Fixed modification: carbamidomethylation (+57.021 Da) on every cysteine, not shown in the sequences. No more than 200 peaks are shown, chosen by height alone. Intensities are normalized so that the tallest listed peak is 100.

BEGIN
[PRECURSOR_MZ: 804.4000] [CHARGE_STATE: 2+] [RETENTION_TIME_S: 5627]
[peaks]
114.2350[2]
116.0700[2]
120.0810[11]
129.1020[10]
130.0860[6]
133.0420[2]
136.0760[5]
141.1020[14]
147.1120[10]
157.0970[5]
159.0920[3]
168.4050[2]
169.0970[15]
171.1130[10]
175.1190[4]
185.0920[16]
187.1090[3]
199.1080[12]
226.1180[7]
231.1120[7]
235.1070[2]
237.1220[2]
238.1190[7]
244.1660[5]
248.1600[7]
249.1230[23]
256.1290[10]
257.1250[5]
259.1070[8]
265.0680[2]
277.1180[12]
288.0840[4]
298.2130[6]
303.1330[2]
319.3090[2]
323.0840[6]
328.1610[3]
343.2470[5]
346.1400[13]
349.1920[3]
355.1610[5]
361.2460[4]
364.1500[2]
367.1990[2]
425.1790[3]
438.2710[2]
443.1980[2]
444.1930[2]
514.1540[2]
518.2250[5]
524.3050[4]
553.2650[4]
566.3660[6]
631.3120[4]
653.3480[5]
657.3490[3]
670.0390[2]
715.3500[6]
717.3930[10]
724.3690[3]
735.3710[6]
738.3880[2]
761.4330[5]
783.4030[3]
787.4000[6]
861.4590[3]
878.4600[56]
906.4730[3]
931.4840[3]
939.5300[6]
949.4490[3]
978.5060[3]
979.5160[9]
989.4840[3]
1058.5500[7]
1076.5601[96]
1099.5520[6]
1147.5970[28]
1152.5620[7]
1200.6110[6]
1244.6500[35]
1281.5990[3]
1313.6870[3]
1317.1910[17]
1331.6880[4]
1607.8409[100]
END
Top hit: EFSPAPTPQEYLTK
Certainty: firm, 99%
Other candidates: none
Mods: none | Molecular formula: C74H110N16O24 | Theoretical neutral mass: 1606.7879 Da | Precursor mass error: -1.5 ppm | Share of listed intensity explained: 61% | Observed mass: 1606.785 Da | Residues whose order the peaks leave open: E1-F2, P8-Q9
Fragment assignments: Imm-F (120.0810), y1-H2O (129.1020), y1-NH3 (130.0860), Imm-Y (136.0760), internal PA-CO (141.1020), y1 (147.1120), internal SP-CO (157.0970), internal PA (169.0970), internal PT-CO (171.1130), internal SP (185.0920), internal PT (199.1080), internal PQ (226.1180), internal FS (235.1070), internal SPA-H2O (238.1190), y2 (248.1600), a2 (249.1230), internal SPA (256.1290), b2-H2O (259.1070), b2 (277.1180), b3-H2O (346.1400), internal PQE (355.1610), y3 (361.2460), b3 (364.1500), internal PAPT (367.1990), internal PQEY (518.2250), y4 (524.3050), internal PQEYL (631.3120), y5 (653.3480), y7 (878.4600), y8 (979.5160), y9-H2O (1058.5500), y9 (1076.5601), y10 (1147.5970), y11 (1244.6500), y12 (1331.6880)

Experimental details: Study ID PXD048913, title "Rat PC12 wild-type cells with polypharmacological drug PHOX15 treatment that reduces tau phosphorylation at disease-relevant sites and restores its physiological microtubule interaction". The origin of the sample is Rattus norvegicus. The peptides result from digestion with trypsin. Instrument = Q Exactive.